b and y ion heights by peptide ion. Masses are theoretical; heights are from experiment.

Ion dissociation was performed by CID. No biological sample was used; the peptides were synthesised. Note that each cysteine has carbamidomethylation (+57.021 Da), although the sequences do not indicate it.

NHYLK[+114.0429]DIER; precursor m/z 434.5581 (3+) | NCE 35
(175.119 10) <y1>, (209.126 1) <y3 2+>, (252.109 9) <b2>, (304.162 26) <y2>, (385.701 39) <b5 2+>,
(387.709 28) <y5 2+>, (415.172 100) <b3>, (417.246 38) <y3>, (443.214 5) <b6 2+>, (444.251 4) <y6 2+>,
(499.756 10) <b7 2+>, (525.783 13) <y7 2+>, (528.257 28) <b4>, (532.273 53) <y4>, (564.278 5) <b8 2+>,
(594.312 28) <y8 2+>, (770.394 1) <b5>, (774.410 3) <y5>

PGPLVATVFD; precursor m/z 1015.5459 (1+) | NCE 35
(365.218 25) <b4>, (464.287 58) <b5>, (535.324 100) <b6>, (636.372 27) <b7>, (651.335 5) <y6>,
(735.440 62) <b8>, (861.472 15) <y8>, (882.508 83) <b9>

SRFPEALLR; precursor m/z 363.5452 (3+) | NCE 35
(175.119 13) <y1>, (201.147 19) <y3 2+>, (236.666 24) <y4 2+>, (244.140 23) <b2>, (288.203 63) <y2>,
(301.187 3) <y5 2+>, (309.156 67) <b5 2+>, (344.674 69) <b6 2+>, (349.713 10) <y6 2+>, (391.209 31) <b3>,
(401.287 100) <y3>, (423.248 8) <y7 2+>, (457.758 11) <b8 2+>, (472.324 67) <y4>, (488.262 3) <b4>,
(501.298 2) <y8 2+>, (601.367 4) <y5>, (617.304 16) <b5>, (688.341 9) <b6>

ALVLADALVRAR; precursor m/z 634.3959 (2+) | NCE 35
(185.128 4) <b2>, (246.156 4) <y2>, (284.197 14) <b3>, (343.227 100) <y6 2+>, (397.281 6) <b4>,
(400.741 7) <y7 2+>, (402.257 2) <y3>, (436.259 4) <y8 2+>, (468.318 5) <b5>, (492.801 11) <y9 2+>,
(501.326 7) <y4>, (511.821 10) <b10 2+>, (542.335 20) <y10 2+>, (547.340 4) <b11 2+>, (583.345 21) <b6>,
(598.877 14) <y11 2+>, (614.410 8) <y5>, (654.382 4) <b7>, (685.447 57) <y6>, (767.466 4) <b8>,
(800.474 9) <y7>, (866.535 2) <b9>, (871.511 10) <y8>, (984.595 5) <y9>, (1022.636 6) <b10>,
(1083.663 2) <y10>, (1093.673 10) <b11>

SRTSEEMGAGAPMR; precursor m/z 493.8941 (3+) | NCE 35
(175.119 3) <y1>, (202.110 3) <y3 2+>, (237.628 2) <y4 2+>, (244.140 4) <b2>, (301.658 6) <y6 2+>,
(330.168 9) <y7 2+>, (395.689 11) <y8 2+>, (403.212 31) <y3>, (411.177 13) <b7 2+>, (432.220 5) <b4>,
(439.687 13) <b8 2+>, (460.210 2) <y9 2+>, (474.249 16) <y4>, (475.206 100) <b9 2+>, (503.717 8) <b10 2+>,
(524.731 1) <y10 2+>, (531.271 60) <y5>, (539.235 45) <b11 2+>, (561.263 2) <b5>, (568.247 2) <y11 2+>,
(587.761 3) <b12 2+>, (602.308 12) <y6>, (618.771 6) <y12 2+>, (653.282 2) <b13 2+>, (659.329 13) <y7>,
(690.305 6) <b6>, (696.822 3) <y13 2+>, (790.370 5) <y8>, (821.346 8) <b7>, (878.367 5) <b8>

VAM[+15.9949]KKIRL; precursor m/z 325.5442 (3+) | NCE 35
(171.113 2) <b2>, (288.203 15) <y2>, (401.287 3) <y3>, (402.760 14) <y6 2+>, (438.278 100) <y7 2+>,
(529.382 1) <y4>

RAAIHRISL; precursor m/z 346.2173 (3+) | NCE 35
(110.071 23) <imm(H)>, (132.102 15) <y1>, (219.134 22) <y2>, (228.146 3) <b2>, (244.663 1) <y4 2+>,
(275.166 29) <b5 2+>, (299.183 69) <b3>, (313.193 94) <y5 2+>, (332.218 21) <y3>, (353.217 86) <b6 2+>,
(369.735 5) <y6 2+>, (405.253 1) <y7 2+>, (409.759 28) <b7 2+>, (412.267 100) <b4>, (440.772 4) <y8 2+>,
(453.275 85) <b8 2+>, (488.319 72) <y4>, (549.326 4) <b5>, (625.378 40) <y5>

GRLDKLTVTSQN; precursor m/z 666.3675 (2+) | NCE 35
(261.119 8) <y2>, (348.151 9) <y3>, (392.737 3) <b7 2+>, (442.241 26) <b4>, (449.199 20) <y4>,
(492.795 6) <b9 2+>, (503.264 5) <y9 2+>, (536.311 11) <b10 2+>, (548.267 9) <y5>, (559.806 9) <y10 2+>,
(570.336 17) <b5>, (600.341 100) <b11 2+>, (649.315 88) <y6>, (683.420 14) <b6>, (762.399 5) <y7>,
(784.468 15) <b7>, (883.536 56) <b8>, (890.494 14) <y8>, (984.584 15) <b9>, (1005.521 3) <y9>,
(1071.616 17) <b10>, (1118.605 3) <y10>

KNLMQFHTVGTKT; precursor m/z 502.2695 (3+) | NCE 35
(243.145 2) <b2>, (248.160 2) <y2>, (372.206 3) <y7 2+>, (406.230 8) <y4>, (445.740 3) <y8 2+>,
(450.231 15) <b7 2+>, (487.270 15) <b4>, (505.298 5) <y5>, (550.289 10) <b9 2+>, (575.290 8) <y10 2+>,
(578.800 7) <b10 2+>, (606.346 24) <y6>, (615.328 10) <b5>, (629.324 27) <b11 2+>, (631.832 12) <y11 2+>,
(688.853 100) <y12 2+>, (693.372 71) <b12 2+>, (743.405 5) <y7>, (762.397 8) <b6>, (890.473 3) <y8>,
(899.456 3) <b7>, (1018.532 2) <y9>